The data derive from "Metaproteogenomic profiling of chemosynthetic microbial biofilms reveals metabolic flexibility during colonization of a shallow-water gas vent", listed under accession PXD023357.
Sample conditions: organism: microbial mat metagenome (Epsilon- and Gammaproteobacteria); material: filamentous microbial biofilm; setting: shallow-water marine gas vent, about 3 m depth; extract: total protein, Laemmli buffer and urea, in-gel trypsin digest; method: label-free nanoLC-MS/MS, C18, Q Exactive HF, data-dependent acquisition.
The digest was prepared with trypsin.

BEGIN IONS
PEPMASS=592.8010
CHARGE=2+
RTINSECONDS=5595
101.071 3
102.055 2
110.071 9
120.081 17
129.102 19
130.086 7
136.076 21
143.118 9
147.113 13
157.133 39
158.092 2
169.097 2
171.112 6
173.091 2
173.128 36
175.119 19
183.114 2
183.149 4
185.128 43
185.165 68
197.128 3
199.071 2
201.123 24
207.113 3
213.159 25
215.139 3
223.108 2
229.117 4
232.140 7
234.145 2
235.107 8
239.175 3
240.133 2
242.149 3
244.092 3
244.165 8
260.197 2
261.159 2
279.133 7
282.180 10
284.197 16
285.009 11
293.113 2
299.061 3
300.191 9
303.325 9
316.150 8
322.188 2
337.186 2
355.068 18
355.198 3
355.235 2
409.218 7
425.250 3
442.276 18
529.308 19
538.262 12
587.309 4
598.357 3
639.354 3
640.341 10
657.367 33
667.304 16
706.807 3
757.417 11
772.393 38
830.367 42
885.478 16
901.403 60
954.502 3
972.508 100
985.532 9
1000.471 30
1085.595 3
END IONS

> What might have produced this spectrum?
1. ALVAYEESFR 0.99

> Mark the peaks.
901.403 y7 | 185.128 b2 | 830.367 y6 | 157.133 a2 | 1000.471 y8 | 136.076 Imm-Y | 175.119 y1 | 120.081 Imm-F | 284.197 b3 | 667.304 y5 | 538.262 y4 | 409.218 y3 | 158.092 y1-NH3 | 102.055 Imm-E | 355.235 b4 | 322.188 y2

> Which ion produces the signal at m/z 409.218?
What appears at m/z 409.218 is y3, namely the last 3 residues (SFR), charge 1+.

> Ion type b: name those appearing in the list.
b2, b3 and b4.